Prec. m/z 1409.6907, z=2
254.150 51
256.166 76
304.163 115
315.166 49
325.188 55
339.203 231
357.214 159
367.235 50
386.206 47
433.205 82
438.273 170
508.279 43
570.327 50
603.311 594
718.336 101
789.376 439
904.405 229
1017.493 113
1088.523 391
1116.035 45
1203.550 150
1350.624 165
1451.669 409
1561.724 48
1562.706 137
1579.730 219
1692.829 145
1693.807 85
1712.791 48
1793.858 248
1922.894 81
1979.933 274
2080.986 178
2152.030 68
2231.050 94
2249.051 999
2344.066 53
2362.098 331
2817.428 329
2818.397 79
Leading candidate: AIATVNPATGETLQTFDALDADGIEER (confidence 99%)
Calculated monoisotopic mass: 2817.3668 Da
Matched intensity: 86%
Backbone bonds with an ion: 21 of 26
Protein's organism: Streptomyces rimosus
Measured neutral mass: 2817.367 Da
Order taken from the database: A1-A3, V5-N6, G23-I24, E26-R27
Assignments:
256.166 → b3
304.163 → y2
315.166 → int(TVN)
339.203 → b4-H2O
357.214 → b4
386.206 → int(ATVN)
433.205 → y3
438.273 → b5-H2O
570.327 → b6
603.311 → y5
718.336 → y6
789.376 → y7
904.405 → y8
1017.493 → y9
1088.523 → y10
1116.035 → y21-H2O(2+)
1203.550 → y11
1350.624 → y12
1451.669 → y13
1561.724 → y14-H2O
1562.706 → y14-NH3
1579.730 → y14
1692.829 → y15
1793.858 → y16
1922.894 → y17
1979.933 → y18
2080.986 → y19
2152.030 → y20
2231.050 → y21-H2O
2249.051 → y21
2818.397 → precursor

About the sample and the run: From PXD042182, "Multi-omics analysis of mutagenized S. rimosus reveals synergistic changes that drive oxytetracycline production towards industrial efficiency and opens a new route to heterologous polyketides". This sample is of Streptomyces rimosus subsp. rimosus origin. Digestion protease: trypsin. Note that the instrument was Q Exactive HF. Multiply charged fragments may be listed at their singly charged m/z, since the data were charge-deconvoluted.